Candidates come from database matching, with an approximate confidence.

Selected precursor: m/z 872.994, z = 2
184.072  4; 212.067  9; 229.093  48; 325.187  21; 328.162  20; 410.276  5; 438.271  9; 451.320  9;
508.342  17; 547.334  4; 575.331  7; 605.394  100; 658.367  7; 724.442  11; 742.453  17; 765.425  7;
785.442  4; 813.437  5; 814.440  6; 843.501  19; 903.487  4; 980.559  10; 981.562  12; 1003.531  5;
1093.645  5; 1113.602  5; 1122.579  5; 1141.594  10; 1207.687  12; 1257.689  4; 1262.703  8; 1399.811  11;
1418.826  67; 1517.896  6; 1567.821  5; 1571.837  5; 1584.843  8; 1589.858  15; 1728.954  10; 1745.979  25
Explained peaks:
- y3, 605.394
- b2, 229.093
- internal-PIN, 325.187
- b3, 328.162
- y5, 843.501
- y4, 742.453
- y2, 508.342
- y6 iso1, 981.562
- y8, 1207.687
- y10-H2O, 1399.811
- y4-H2O, 724.442
- y6, 980.559
- b2-NH3, 212.067
- y1, 451.320
- internal-PINI, 438.271
- b7, 765.425
- internal-PINIH, 575.331
- b9, 1003.531
- y7, 1093.645
- b10-H2O, 1122.579
Best hit: NNVPINIHTHPGK[TMTpro] (99%)
Backbone bonds with an ion: 10 of 12
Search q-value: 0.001
Organism: Python bivittatus
Measured neutral mass: 1743.973 Da
Stretches of unproven order: P4-I5

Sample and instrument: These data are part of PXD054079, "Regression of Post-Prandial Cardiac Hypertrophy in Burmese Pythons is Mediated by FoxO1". Sample species: Python bivittatus. Sample conditions: material: heart ventricle tissue; mixed: pooled feeding timepoints (TMT multiplex). Peptides were generated by digestion with trypsin. Instrument used: Q Exactive HF-X. Fragments with a clear isotope pattern were recalculated as singly charged ions.